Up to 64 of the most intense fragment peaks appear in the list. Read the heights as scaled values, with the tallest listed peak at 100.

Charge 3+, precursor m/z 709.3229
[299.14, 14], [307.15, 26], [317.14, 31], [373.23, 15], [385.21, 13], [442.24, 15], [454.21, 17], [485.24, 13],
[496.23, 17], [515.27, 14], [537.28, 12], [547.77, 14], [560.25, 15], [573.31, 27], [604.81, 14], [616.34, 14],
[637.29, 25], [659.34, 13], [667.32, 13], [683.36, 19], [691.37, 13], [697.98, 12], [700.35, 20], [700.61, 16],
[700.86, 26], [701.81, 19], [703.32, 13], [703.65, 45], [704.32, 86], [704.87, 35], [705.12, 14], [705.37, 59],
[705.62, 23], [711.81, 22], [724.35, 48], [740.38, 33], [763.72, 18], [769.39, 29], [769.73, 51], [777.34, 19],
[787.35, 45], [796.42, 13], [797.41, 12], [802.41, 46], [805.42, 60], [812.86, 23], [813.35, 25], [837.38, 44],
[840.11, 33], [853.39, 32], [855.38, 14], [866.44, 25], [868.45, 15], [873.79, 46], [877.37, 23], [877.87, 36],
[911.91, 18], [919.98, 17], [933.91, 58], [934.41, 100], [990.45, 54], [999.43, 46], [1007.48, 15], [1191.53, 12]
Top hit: KMLEAMTMAEHEGNVFC[Carbamidomethyl]K [99%]
Chemical formula: C89H144N24O28S4; Precursor mass error: +0.2 ppm; Bond coverage: 14 of 17; Precursor neutral mass: 2124.947 Da; Stretches of unproven order: T7-A9, C17-K18
Fragment ions:
* 934.41 = y16^2 13C
* 933.91 = y16^2
* 990.45 = y8
* 724.35 = y6
* 999.43 = y17^2
* 787.35 = b14^2
* 703.65 = precursor-17^3
* 877.87 = y15^2 13C
* 853.39 = y7
* 573.31 = b5
* 307.15 = y2
* 637.29 = b11^2
* 812.86 = y14^2
* 877.37 = y15^2
* 711.81 = y12^2
* 777.34 = y13^2
* 701.81 = b12^2
* 454.21 = y3
* 373.23 = b3
* 560.25 = y9^2
* 1007.48 = b9
* 703.32 = precursor-18^3
* 667.32 = y5
* 485.24 = b4-17

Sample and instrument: Species sampled: Adineta vaga. Proteins were cut into peptides with trypsin. Source instrument: timsTOF Pro.